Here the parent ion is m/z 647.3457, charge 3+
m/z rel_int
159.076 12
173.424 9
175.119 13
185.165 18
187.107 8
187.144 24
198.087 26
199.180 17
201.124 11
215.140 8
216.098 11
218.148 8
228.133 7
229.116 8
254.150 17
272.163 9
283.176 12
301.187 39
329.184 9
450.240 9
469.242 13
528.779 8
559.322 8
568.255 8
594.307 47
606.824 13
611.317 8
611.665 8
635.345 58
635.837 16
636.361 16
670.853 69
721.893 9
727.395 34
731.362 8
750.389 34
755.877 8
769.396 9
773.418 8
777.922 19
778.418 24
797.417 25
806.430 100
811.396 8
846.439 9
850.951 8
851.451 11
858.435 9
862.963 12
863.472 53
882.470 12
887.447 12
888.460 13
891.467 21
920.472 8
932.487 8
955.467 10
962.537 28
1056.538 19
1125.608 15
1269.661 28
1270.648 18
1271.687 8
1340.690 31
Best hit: ASGIGTIAGSYVLDGKFQR
Certainty: 99%
Mods: none | Chemical formula: C86H138N24O27 | Monoisotopic mass: 1939.0163 Da | Intensity explained: 63% | Bond coverage: 14 of 18 | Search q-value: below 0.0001 | Protein: Translation initiation factor IF-2 (infB, A0ABV1D8T9) | Protein positions: 952-970 | Taxon: Enterocloster hominis | Measured neutral mass: 1939.015 Da
Fragment ions:
* 159.076 = b2
* 175.119 = y1
* 187.144 = TI-CO internal
* 198.087 = b3-H2O
* 201.124 = LD-CO internal
* 215.140 = TI internal
* 216.098 = b3
* 228.133 = GIG internal
* 229.116 = LD internal
* 254.150 = IGT-H2O internal
* 272.163 = IGT internal
* 301.187 = a4
* 329.184 = b4
* 450.240 = y3
* 469.242 = b6-H2O
* 606.824 = y10(2+)
* 670.853 = y12(2+)
* 727.395 = y13(2+)
* 750.389 = y6
* 769.396 = y14-NH3(2+)
* 777.922 = y14(2+)
* 778.418 = y14(2+) 13C
* 797.417 = b10-H2O
* 806.430 = y15(2+)
* 846.439 = y7-NH3
* 862.963 = y16(2+)
* 863.472 = y7
* 882.470 = y17-H2O(2+)
* 962.537 = y8
* 1125.608 = y9
* 1269.661 = y11
* 1340.690 = y12

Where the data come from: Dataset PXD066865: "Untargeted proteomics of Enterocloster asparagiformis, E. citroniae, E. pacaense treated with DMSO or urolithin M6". Recorded for this sample: material: cell lysate; treatment: vehicle (DMSO); time: 4 h. The enzyme used for digestion was trypsin. MS used: Orbitrap Fusion.